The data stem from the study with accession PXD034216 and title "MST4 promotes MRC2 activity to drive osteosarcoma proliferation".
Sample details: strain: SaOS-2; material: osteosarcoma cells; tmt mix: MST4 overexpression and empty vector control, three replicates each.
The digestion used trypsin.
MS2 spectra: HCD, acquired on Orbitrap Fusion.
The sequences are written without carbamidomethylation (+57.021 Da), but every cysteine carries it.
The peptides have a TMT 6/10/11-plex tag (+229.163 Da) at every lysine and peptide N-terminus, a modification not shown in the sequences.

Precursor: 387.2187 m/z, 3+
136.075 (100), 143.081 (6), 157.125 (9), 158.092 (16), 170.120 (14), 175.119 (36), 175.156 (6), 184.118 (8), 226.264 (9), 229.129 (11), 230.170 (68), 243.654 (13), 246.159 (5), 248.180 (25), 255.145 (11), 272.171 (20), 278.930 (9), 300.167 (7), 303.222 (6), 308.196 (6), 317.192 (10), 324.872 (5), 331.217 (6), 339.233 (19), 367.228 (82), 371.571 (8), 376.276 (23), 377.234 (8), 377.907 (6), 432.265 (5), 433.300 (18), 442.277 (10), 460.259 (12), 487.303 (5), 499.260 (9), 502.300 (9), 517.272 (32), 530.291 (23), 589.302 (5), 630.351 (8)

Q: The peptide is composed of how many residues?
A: Length: 8 residues.

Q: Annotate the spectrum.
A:
136.075 immonium Y
143.081 AA internal
158.092 y1-NH3
175.119 y1
184.118 b1 2+
229.129 y2-NH3
230.170 whole tag
246.159 y2
300.167 y3-NH3
317.192 y3
339.233 a1
367.228 b1
499.260 y5-H2O
502.300 a2
517.272 y5
530.291 b2
630.351 y6

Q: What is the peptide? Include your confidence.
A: HYLEAAAR
Confidence: high, 99%

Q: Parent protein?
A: UPF0711 protein C18orf21 (C18orf21, Q32NC0), residues 5 to 12.